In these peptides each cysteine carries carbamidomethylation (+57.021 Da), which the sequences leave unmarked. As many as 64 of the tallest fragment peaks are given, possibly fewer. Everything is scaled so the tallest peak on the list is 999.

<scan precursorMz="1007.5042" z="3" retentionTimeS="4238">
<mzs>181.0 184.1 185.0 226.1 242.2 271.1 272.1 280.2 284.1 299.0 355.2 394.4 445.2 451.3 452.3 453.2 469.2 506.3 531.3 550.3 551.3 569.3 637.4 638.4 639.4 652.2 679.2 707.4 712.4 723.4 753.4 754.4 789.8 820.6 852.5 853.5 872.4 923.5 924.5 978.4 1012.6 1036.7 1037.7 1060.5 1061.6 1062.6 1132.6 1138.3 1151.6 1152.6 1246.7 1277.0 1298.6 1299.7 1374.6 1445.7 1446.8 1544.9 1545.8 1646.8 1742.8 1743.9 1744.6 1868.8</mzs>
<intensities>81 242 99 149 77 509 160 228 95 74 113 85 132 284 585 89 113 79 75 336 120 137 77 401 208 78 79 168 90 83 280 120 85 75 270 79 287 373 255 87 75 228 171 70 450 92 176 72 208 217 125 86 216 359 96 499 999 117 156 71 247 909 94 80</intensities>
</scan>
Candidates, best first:
* LGLALNYSVFYYEIQNAPEQACHLAK(+8)	strong
Elemental formula: C132[13C]6H206N32[15N]2O40S | Monoisotopic mass: 3019.4993 Da | Precursor mass error: -2.8 ppm | Bonds covered: 10 of 25 | Taxon: Homo sapiens | Precursor neutral mass: 3019.491 Da | Order taken from the database: L1-L3, N6-Y7, S8-I14, P18-Q20, A21-L24, A25-K26
Labelled peaks:
226.1	y2 +AK(+8)
707.4	y6
1061.6	y9 +PEQ
531.3	y9(2+)
1132.6	y10 +A
1246.7	y11 +N
1374.6	y12 +Q
1138.3	y19(2+)
1277.0	y21(2+) +NY
284.1	b3 +LGL
355.2	b4 +A
1646.8	b14
1036.7	y17-18(2+)
1060.5	b10-18
1062.6	y9 M+1

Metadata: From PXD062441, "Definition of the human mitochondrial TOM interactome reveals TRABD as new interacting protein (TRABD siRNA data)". Source organism: Homo sapiens. Digestion enzyme: trypsin. MS/MS on Orbitrap Ascend, fragmentation by HCD. Fragment m/z values are accurate only to about 0.5.